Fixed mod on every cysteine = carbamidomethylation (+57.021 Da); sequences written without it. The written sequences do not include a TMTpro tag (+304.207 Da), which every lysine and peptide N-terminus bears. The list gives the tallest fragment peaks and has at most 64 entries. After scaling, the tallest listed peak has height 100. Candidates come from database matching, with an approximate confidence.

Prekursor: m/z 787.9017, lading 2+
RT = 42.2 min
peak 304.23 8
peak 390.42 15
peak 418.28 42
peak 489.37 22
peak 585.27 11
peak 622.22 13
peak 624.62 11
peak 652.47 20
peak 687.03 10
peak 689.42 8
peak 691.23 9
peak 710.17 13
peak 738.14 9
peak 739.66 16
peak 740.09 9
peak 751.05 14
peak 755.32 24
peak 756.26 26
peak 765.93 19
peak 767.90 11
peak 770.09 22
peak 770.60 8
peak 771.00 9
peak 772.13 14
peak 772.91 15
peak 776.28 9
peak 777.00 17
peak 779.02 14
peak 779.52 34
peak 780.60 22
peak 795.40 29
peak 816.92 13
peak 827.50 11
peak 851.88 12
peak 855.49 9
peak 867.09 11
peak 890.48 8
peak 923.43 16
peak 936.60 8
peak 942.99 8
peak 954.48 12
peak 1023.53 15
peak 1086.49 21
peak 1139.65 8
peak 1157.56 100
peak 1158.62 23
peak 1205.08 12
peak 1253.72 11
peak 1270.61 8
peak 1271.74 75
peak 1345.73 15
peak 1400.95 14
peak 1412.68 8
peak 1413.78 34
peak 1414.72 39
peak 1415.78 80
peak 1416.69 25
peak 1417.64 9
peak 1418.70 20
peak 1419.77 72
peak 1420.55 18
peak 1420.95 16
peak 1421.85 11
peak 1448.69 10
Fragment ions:
304.23 y2 +ER
795.40 y7
923.43 y8 +Q
1086.49 y9 +Y
1157.56 y10 +A
418.28 b1 +I
489.37 b2 +A
652.47 b3 +Y
954.48 b6 +QSS
1271.74 b9 +STE
1139.65 y10-18
936.60 b6-18
1023.53 b7-18
1253.72 b9-18
390.42 a1
779.02 precursor-18(2+)
1158.62 y10 iso1
Ranking:
* IAYQSSSTEER | very high
PTMs: only the fixed ones
Elemental formula: C60[13C]7H108N16[15N]2O25
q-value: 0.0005
Residues the ladder does not order: S7-E9, E10-R11

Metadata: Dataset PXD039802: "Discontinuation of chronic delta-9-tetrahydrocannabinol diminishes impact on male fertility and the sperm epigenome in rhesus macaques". Sample: Macaca mulatta. Experimental condition: run type: fraction series; material: seminal fluid; mixed conditions: pre-THC, moderate THC, heavy THC and post-discontinuation samples plus pooled reference. For digestion, trypsin was used. Note that the instrument was Orbitrap Fusion. Fragment m/z values are accurate only to about 0.5.